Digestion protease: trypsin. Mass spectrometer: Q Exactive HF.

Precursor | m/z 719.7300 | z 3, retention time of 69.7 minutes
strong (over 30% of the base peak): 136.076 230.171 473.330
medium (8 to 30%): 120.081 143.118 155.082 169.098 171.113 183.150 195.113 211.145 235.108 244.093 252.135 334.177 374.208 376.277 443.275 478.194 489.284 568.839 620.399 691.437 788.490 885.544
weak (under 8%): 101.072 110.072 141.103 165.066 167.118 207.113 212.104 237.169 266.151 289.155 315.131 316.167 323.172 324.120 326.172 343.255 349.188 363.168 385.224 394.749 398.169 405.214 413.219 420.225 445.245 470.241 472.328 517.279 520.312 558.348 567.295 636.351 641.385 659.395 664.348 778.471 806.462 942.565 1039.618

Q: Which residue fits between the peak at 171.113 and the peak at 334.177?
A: The residue matching the gap of 163.064 is tyrosine (Y), residue mass 163.063.

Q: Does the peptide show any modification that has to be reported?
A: Yes, it carries a TMT 6/10/11-plex tag on K18.

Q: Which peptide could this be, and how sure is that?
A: AVYAQDPLYPPGPPAFPK[TMT6plex]
Probability correct: 99%

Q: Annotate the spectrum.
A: immonium Q (101.072), immonium F (120.081), immonium Y (136.076), int PA-CO (141.103), a2 (143.118), int PG (155.082), int PP-CO (167.118), int PA (169.098), b2 (171.113), int PL-CO (183.150), int PP (195.113), int YA-CO (207.113), int PL (211.145), whole tag (230.171), int YA (235.108), y2 2+ (237.169), int QD (244.093), int PPG (252.135), int PPA (266.151), int AQD (315.131), b3-H2O (316.167), int GPPA (323.172), int DPL (326.172), b3 (334.177), int PPGP (349.188), int YAQ (363.168), int PLY (374.208), y1 (376.277), y5 2+ (394.749), b4 (405.214), int PPAF (413.219), int PGPPA (420.225), y6 2+ (443.275), y2 (473.330), int YAQD (478.194), int PPGPPA (517.279), y8 2+ (520.312), int PGPPAF (567.295), y9 2+ (568.839), y3 (620.399), y4 (691.437), y5 (788.490), y6 (885.544), y7 (942.565), y8 (1039.618)

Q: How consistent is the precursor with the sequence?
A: The theoretical m/z is 719.7242, which gives an error of +8.0 ppm.

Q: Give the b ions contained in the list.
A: b2, b3 and b4.

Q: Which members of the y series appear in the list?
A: y1, y2, y3, y4, y5, y6, y7, y8 and y9.